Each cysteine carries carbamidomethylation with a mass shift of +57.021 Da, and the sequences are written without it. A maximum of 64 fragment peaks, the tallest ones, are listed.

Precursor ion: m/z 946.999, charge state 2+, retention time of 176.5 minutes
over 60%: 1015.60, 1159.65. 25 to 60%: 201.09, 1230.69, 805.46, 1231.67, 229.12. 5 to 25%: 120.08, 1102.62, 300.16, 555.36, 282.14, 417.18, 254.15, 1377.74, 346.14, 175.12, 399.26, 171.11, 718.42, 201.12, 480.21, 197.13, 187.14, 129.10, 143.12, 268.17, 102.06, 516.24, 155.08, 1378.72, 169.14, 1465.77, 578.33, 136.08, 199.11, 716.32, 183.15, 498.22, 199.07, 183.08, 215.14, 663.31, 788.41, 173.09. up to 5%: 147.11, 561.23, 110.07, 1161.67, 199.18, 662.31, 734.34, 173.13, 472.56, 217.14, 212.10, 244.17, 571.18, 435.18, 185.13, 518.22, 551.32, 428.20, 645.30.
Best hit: EAVESFAGSPLSYRPVAI (prob. 0.99)
Mods: none | Calculated monoisotopic mass: 1891.9680 Da | Matched intensity: 67% | Backbone bonds with an ion: 9 of 17 | Source protein: Pyruvate kinase PKLR (PKLR, P30613) | Observed mass: 1891.983 Da
Fragment annotation: 102.06 (a1+); 120.08 (imm(F)); 136.08 (imm(Y)); 143.12 (int. AV-CO); 169.14 (int. PV-CO); 171.11 (int. AV); 173.09 (a2+); 173.13 (int. LS-CO); 183.08 (b2-H2O+); 185.13 (y2-H2O+); 197.13 (int. PV); 201.09 (b2+); 201.12 (int. LS); 229.12 (int. VE); 268.17 (int. PVA); 282.14 (b3-H2O+); 300.16 (b3+); 399.26 (y4+); 498.22 (b5-H2O+); 555.36 (y5+); 645.30 (b6-H2O+); 663.31 (b6+); 716.32 (b7-H2O+); 718.42 (y6+); 734.34 (b7+); 788.41 (y15-H2O++); 805.46 (y7+); 1015.60 (y9+); 1159.65 (y11+); 1230.69 (y12+)

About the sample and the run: In terms of species, the sample is from Homo sapiens. Experimental condition: method: Q Exactive, LC-MS/MS. Fragment ions were generated by HCD.